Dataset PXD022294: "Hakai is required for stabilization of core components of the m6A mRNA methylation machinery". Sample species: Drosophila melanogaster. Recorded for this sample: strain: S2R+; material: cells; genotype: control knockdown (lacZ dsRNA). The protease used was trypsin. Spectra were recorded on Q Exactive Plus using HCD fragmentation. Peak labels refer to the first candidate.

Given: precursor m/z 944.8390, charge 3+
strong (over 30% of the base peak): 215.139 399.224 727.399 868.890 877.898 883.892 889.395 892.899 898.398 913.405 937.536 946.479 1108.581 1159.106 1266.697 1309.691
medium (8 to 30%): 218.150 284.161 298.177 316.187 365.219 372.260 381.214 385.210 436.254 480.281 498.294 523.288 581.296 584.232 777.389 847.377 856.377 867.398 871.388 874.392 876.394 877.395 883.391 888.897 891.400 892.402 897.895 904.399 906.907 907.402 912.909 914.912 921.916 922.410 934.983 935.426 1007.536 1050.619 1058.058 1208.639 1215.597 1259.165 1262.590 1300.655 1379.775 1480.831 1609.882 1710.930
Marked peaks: 372.260 y(3), 727.399 y(6), 937.536 y(8), 1050.619 y(9), 1266.697 y(11), 1379.775 y(12), 1480.831 y(13), 1609.882 y(14), 1710.930 y(15), 1007.536 y(18)++, 1058.058 y(19)++, 1108.581 y(20)++, 1159.106 y(21)++, 1208.639 y(22)++, 1259.165 y(23)++, 1309.691 y(24)++, 215.139 b(2), 316.187 b(3), 298.177 b(3)-H2O, 399.224 b(4)-H2O, 498.294 b(5)-H2O, 581.296 internal PEEPK
Best candidate: TITTVTTTTTTTETISELPIPEEPKK (prob. 99%)
Modifications: none; Calculated mass: 2831.4903 Da; Precursor mass error: +1.7 ppm; Intensity explained: 44%; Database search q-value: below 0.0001; Source protein: Muscle-specific protein 300 kDa, isoform G (Msp300, M9MRJ4); Protein's organism: Drosophila melanogaster; Measured neutral mass: 2831.495 Da; Stretches of unproven order: T1-I2, S16-E17, P19-I20, P21-E23, P24-K26